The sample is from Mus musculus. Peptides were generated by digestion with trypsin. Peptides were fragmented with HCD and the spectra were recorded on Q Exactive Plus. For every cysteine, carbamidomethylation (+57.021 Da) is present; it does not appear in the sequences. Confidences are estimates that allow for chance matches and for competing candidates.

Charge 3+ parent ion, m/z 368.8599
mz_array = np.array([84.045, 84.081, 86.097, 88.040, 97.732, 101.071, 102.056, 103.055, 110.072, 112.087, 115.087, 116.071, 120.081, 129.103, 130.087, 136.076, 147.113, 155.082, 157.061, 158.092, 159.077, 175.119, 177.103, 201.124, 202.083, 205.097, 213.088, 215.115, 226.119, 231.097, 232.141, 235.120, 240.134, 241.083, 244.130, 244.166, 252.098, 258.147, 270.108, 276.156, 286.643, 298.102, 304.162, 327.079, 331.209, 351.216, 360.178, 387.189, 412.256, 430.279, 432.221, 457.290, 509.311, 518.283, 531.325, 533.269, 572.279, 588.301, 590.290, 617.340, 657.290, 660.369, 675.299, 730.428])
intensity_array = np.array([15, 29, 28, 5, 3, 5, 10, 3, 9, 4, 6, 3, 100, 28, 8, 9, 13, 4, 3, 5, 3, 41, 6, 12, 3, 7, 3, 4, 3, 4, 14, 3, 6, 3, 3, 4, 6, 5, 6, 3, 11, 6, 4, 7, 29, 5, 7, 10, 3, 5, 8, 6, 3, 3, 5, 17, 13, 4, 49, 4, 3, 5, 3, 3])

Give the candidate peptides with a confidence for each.
#1 SNDKETVVGR - 99%

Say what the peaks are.
175.119 y1 +R | 232.141 y2 +G | 331.209 y3 +V | 430.279 y4 +V | 531.325 y5 +T | 660.369 y6 +E | 202.083 b2 +SN | 675.299 b6 | 158.092 y1-17 | 215.115 y2-17 | 657.290 b6-18 | 84.045 E-18 immonium | 84.081 K-17 immonium | 88.040 D immonium | 102.056 E immonium | 112.087 R-17 immonium

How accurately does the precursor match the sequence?
Against the calculated m/z of 368.8596, the error is +0.7 ppm.

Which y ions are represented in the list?
y1, y2, y3, y4, y5 and y6.